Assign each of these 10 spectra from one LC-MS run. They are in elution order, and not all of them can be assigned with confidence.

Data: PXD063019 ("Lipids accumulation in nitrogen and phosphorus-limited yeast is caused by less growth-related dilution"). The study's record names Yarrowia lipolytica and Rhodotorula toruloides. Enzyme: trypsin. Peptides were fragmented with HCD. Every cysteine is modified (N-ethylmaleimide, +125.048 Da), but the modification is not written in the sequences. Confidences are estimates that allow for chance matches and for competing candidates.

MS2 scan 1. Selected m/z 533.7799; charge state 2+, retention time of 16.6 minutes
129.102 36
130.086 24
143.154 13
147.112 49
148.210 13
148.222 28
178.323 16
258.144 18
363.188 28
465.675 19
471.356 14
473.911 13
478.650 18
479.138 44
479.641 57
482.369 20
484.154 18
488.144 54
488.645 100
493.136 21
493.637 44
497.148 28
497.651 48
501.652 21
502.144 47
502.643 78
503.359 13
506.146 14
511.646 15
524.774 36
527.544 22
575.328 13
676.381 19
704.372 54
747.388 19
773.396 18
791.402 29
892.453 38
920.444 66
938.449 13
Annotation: 147.112: y1, 363.188: y3, 747.388: y7, 575.328: b5, 704.372: b6, 791.402: b7, 920.444: b8, 129.102: y1-H2O, 130.086: y1-NH3, 258.144: y2-H2O, 773.396: b7-H2O, 892.453: a8, 524.774: precursor-H2O++
Possible peptides:
- YRGVVESEK, fairly high, 90%
Chemical formula: C46H75N13O16
Mass error: -0.2 ppm
Observed mass: 1065.545 Da

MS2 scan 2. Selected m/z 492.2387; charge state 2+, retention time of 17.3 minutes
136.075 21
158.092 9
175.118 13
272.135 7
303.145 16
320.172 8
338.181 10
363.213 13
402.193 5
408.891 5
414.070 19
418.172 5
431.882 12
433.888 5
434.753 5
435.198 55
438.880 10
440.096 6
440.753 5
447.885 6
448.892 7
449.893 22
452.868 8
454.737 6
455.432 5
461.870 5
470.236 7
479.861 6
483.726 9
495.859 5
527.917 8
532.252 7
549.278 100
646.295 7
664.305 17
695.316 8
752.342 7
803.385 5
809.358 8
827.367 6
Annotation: 175.118: y1, 549.278: y5, 664.305: y6, 320.172: b2, 435.198: b3, 532.252: b4, 695.316: b5, 752.342: b6, 809.358: b7, 158.092: y1-NH3, 272.135: y3-NH3, 646.295: y6-H2O, 803.385: y7-NH3, 402.193: y7-NH3++, 303.145: b2-NH3, 418.172: b3-NH3, 483.726: precursor-NH3++, 136.075: immonium Y
Possible peptides:
- YRDPYGGR, fairly high, 95%
Chemical formula: C43H62N14O13
Mass error: +0.8 ppm
From protein: Uncharacterized protein (FGENESH: predicted gene_7.44, A0A0K3CFT3)
Taxon: Rhodotorula toruloides
Observed mass: 982.463 Da

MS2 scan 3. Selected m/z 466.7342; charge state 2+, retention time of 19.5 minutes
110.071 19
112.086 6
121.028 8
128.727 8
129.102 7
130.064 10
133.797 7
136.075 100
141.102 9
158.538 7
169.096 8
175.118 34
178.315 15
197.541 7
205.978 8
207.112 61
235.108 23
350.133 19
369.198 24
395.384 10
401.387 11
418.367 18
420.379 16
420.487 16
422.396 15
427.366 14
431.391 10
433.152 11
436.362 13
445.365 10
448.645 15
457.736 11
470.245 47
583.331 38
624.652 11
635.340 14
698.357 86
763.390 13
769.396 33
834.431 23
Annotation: none
Possible peptides: no reliable match
Observed mass: 931.454 Da

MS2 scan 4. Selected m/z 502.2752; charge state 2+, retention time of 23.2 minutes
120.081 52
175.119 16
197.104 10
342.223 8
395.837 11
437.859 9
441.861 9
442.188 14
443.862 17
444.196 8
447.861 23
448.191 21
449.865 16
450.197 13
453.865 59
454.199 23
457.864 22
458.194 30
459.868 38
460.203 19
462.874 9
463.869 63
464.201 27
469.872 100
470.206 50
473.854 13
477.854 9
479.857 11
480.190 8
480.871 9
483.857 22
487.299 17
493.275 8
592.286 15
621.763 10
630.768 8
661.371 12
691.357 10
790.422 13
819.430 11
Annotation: 175.119: y1, 592.286: y5, 691.357: y6, 790.422: y7, 197.104: b2-NH3, 493.275: precursor-H2O++
Possible peptides:
- GRVVWSSGR, fairly high, 85%
- another sequence or form, very low, 15%
Chemical formula: C43H70N16O12
Mass error: -0.1 ppm
Observed mass: 1002.536 Da

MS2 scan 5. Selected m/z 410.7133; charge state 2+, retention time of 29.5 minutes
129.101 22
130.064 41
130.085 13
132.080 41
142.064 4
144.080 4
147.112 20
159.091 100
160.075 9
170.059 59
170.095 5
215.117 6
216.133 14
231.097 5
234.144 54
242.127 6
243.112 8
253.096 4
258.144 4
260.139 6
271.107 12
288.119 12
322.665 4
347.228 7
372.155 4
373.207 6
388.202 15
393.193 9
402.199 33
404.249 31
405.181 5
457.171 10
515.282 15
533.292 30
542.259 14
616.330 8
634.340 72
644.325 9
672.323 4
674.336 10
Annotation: 147.112: y1, 234.144: y2, 347.228: y3, 404.249: y4, 533.292: y5, 634.340: y6, 129.101: y1-H2O, 130.085: y1-NH3, 216.133: y2-H2O, 515.282: y5-H2O, 258.144: y5-H2O++, 616.330: y6-H2O, 260.139: a2, 402.199: precursor-NH3++, 231.097: TE internal, 288.119: TEG internal, 159.091: immonium W
Possible peptides:
- WTEGLSK, high, 99%
Chemical formula: C37H57N9O12
Mass error: -0.8 ppm
Observed mass: 819.412 Da

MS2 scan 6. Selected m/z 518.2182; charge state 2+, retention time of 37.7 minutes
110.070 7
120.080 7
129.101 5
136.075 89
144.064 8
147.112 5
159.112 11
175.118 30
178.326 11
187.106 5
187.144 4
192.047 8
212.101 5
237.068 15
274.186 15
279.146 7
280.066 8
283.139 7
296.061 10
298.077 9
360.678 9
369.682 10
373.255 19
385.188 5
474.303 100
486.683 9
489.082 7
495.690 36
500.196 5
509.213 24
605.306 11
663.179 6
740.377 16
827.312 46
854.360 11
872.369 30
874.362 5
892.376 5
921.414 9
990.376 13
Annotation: none
Possible peptides: no peptide assigned
Observed mass: 1034.422 Da

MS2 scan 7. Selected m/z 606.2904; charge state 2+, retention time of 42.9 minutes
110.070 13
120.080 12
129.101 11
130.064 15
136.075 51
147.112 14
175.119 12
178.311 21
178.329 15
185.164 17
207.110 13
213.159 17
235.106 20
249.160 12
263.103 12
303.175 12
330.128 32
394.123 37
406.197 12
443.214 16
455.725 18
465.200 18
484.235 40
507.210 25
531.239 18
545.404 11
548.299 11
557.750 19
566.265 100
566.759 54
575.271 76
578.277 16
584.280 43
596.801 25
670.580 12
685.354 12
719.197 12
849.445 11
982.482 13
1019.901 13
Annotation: none
Possible peptides: no peptide assigned
Observed mass: 1210.566 Da

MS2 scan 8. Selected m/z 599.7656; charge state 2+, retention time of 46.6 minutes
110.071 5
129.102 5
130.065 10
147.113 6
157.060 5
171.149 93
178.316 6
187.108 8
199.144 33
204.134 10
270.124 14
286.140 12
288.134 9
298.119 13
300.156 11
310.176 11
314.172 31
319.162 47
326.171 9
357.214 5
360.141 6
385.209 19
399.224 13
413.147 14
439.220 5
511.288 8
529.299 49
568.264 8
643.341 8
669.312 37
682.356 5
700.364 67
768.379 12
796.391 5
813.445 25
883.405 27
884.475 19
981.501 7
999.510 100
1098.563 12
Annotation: 147.113: y1, 310.176: y2, 439.220: y3, 568.264: y4, 669.312: y5, 768.379: y6, 883.405: y7, 129.102: y1-H2O, 298.119: b2-H2O, 413.147: b3-H2O, 288.134: a2
Possible peptides:
- EWDVTEEYK, high, 99%
Chemical formula: C54H75N11O20
Mass error: -1.9 ppm
Observed mass: 1197.517 Da

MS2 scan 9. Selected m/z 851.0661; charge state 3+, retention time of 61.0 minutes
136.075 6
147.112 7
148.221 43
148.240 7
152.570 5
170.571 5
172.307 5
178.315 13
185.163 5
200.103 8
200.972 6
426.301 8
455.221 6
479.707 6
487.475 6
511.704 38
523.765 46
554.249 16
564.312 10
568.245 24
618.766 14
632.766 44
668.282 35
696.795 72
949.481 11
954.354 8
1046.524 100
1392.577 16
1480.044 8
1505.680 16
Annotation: none
Possible peptides: none found
Observed mass: 2550.176 Da

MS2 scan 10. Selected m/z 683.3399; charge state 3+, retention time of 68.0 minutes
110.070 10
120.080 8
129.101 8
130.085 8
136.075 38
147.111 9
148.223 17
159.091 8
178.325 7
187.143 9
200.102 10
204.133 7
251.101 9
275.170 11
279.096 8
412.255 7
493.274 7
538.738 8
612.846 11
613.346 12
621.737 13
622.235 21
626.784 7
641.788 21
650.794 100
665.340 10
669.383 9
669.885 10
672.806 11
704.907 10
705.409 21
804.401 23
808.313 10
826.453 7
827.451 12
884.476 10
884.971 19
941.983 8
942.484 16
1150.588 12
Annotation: none
Possible peptides: no confident match
Observed mass: 2046.998 Da